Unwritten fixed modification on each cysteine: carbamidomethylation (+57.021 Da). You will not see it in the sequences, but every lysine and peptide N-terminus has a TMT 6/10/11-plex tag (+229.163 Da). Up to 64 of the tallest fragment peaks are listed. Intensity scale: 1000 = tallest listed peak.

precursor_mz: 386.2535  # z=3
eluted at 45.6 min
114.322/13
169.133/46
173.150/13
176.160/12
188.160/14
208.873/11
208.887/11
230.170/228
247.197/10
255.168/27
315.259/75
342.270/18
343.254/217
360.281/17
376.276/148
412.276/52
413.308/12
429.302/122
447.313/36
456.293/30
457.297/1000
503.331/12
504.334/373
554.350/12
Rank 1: LNPVGAK (confidence 99%)
Monoisotopic mass: 1155.7381 Da | Share of listed intensity explained: 88% | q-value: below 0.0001 | Protein's organism: Homo sapiens | Order not shown by the fragments: none
Peak labels: whole tag (230.17), a1 (315.26), b1 (343.25), y1 (376.28), a2 (429.30), y2 (447.31), b2 (457.30), y3 (504.33), b3 (554.35)

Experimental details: Origin (species): Homo sapiens. Recorded for this sample: run type: fraction series; material: cells; fraction: 6. Digestion of the proteins employed trypsin. Instrument: Q Exactive HF (fragmentation by HCD).